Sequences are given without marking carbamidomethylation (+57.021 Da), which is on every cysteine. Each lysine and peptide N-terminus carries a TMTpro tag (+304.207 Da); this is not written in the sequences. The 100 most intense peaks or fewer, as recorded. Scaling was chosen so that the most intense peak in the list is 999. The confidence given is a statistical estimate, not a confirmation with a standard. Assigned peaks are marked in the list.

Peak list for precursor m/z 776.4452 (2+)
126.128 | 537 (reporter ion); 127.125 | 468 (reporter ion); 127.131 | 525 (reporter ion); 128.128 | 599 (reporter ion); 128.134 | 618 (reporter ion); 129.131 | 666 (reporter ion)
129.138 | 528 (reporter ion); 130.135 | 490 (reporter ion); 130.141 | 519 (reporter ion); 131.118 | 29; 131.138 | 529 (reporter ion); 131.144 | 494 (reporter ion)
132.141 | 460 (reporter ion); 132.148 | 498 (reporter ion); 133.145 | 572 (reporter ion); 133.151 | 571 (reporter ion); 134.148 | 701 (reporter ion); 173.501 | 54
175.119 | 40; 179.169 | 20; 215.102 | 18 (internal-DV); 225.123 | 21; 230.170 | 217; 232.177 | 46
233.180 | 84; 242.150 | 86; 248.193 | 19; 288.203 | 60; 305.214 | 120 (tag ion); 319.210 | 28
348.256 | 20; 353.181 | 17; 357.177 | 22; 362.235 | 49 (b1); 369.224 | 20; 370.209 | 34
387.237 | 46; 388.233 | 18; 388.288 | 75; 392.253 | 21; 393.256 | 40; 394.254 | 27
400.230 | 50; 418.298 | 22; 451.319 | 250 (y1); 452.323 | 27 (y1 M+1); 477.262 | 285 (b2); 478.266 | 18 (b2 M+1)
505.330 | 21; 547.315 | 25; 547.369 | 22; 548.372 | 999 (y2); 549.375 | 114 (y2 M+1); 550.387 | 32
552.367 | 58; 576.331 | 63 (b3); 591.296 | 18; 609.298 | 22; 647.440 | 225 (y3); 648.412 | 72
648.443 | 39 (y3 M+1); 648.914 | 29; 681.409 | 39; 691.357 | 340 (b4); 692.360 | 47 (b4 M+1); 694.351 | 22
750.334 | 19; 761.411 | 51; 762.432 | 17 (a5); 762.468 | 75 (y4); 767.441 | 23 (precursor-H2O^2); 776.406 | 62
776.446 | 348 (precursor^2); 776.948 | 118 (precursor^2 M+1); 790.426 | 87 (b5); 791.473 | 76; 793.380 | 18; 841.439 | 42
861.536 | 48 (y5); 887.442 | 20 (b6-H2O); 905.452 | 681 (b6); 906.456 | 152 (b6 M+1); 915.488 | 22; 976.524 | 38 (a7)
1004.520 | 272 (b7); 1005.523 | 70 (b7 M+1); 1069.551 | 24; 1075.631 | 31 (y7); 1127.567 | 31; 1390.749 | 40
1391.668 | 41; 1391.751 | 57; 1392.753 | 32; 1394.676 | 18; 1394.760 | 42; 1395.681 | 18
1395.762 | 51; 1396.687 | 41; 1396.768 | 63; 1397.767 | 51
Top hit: GDVDVDVPK
Estimated probability: 99%
Lower-ranked matches: none found
Mods: only the fixed ones
Theoretical neutral mass: 1550.8801 Da
Matched intensity: 85%
Cleavages seen: 8 of 8
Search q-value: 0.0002
Taxon: Rattus norvegicus

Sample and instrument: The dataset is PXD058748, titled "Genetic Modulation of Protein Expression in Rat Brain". Species of origin: Rattus norvegicus. Protease for the digest: trypsin. Note that the data were acquired on Orbitrap Fusion with HCD fragmentation.